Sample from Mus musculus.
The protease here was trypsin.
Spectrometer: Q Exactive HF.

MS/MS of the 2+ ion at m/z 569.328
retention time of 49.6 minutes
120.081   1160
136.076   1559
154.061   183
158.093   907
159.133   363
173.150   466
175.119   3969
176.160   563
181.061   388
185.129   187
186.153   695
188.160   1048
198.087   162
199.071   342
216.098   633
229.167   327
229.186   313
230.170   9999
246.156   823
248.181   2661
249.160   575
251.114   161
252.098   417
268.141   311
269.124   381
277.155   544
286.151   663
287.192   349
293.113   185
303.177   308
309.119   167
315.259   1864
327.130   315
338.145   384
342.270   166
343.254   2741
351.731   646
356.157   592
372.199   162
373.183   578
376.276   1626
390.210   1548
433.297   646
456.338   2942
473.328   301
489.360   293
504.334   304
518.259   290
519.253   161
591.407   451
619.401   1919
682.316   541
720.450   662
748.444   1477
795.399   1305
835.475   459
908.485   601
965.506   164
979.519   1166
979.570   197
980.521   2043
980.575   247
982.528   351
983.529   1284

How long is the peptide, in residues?
Residue count: 7.

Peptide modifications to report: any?
Yes. Present: a TMT 6/10/11-plex tag on the N-terminus.

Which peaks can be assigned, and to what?
175.12 [y1 +R] | 303.18 [y2 +Q] | 390.21 [y3 +S] | 519.25 [y4 +E] | 682.32 [y5 +Y] | 795.40 [y6 +L] | 343.25 [b1 +(+229.16)-I] | 456.34 [b2 +L] | 619.40 [b3 +Y] | 748.44 [b4 +E] | 835.48 [b5 +S] | 158.09 [y1-NH3] | 286.15 [y2-NH3] | 372.20 [y3-H2O] | 373.18 [y3-NH3] | 315.26 [a1] | 591.41 [a3] | 720.45 [a4] | 136.08 [imm(Y)] | 230.17 [intact tag]

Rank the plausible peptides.
(+229.16)-ILYESQR
Match confidence: almost certain
Other contenders: none in contention

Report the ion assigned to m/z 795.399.
Peak at m/z 795.399, assigned y6: the last 6 residues (LYESQR), charge 1+.

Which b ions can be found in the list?
b1, b2, b3, b4 and b5.

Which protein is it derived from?
2-oxoisovalerate dehydrogenase subunit alpha, mitochondrial (Bckdha, P50136), residues 115 to 121.